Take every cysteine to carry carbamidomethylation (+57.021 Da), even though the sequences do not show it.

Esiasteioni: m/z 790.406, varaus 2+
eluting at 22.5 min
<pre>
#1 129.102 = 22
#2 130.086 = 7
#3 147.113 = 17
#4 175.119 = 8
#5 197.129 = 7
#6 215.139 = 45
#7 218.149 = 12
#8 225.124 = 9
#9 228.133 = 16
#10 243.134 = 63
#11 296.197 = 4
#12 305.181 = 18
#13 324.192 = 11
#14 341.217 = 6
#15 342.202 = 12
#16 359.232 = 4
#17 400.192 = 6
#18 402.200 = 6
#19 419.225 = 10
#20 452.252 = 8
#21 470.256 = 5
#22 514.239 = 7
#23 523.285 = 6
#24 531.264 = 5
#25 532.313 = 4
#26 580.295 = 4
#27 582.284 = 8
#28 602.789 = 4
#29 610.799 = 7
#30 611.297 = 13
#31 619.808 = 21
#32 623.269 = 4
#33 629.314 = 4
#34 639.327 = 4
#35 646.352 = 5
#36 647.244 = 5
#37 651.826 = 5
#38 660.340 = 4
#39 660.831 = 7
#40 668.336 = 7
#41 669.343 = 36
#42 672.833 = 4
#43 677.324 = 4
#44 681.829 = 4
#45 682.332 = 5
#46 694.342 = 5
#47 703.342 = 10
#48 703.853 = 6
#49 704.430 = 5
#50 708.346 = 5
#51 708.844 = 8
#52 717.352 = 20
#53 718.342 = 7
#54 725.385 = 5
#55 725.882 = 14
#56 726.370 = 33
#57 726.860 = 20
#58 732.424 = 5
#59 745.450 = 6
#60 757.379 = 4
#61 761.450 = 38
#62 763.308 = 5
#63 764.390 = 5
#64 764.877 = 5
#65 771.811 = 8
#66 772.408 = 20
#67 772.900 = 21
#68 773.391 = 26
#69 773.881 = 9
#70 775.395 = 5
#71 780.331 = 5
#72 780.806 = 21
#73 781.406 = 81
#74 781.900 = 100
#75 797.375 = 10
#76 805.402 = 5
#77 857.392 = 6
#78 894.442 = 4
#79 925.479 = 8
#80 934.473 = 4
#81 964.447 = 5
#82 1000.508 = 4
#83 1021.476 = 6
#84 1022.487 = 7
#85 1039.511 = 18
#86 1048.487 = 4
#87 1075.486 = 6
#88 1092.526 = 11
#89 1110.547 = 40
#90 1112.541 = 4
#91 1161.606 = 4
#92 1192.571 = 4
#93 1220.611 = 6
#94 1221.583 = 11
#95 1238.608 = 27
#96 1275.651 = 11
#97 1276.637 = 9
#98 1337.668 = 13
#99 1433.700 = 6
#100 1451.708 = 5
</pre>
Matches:
1) ELVQANKENLNSAK with a sodium ion in place of a proton (+21.982 Da) (unlocalised): probable, 90%
Protein match: Inter-alpha-trypsin inhibitor heavy chain 3b, tandem duplicate 1 (LOC127372346, A0A8P4KPX1) | Neutral mass: 1578.797 Da
Peak identities:
129.102,y1-H2O
130.086,y1-NH3
147.113,y1
215.139,a2
218.149,y2
225.124,b2-H2O
228.133,VQ internal
243.134,b2
305.181,y3
324.192,b3-H2O
341.217,LVQ internal
342.202,b3
402.200,y4-NH3
419.225,y4
452.252,b4-H2O
470.256,b4
523.285,b5-H2O
532.313,y5
610.799,y11-H2O++
611.297,y11-NH3++
619.808,y11++
646.352,y6
660.340,y12-H2O++
660.831,y12-NH3++
669.343,y12++
672.833,b12-H2O++
681.829,b12++
682.332,b12++ iso1
708.346,b13-H2O++
708.844,b13-NH3++
717.352,b13++
725.882,y13++
781.406,precursor-H2O++
781.900,precursor-NH3++
797.375,y7
925.479,y8
1022.487,y9-NH3
1039.511,y9
1092.526,y10-H2O
1110.547,y10
1220.611,y11-H2O
1221.583,y11-NH3
1238.608,y11
1337.668,y12
1433.700,b13

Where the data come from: Derived from Dicentrarchus labrax. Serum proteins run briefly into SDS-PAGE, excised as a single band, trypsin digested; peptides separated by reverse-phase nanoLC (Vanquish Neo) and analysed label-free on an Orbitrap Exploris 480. Sample conditions: material: blood serum. For digestion, trypsin was used. These spectra were measured on Orbitrap Exploris 480.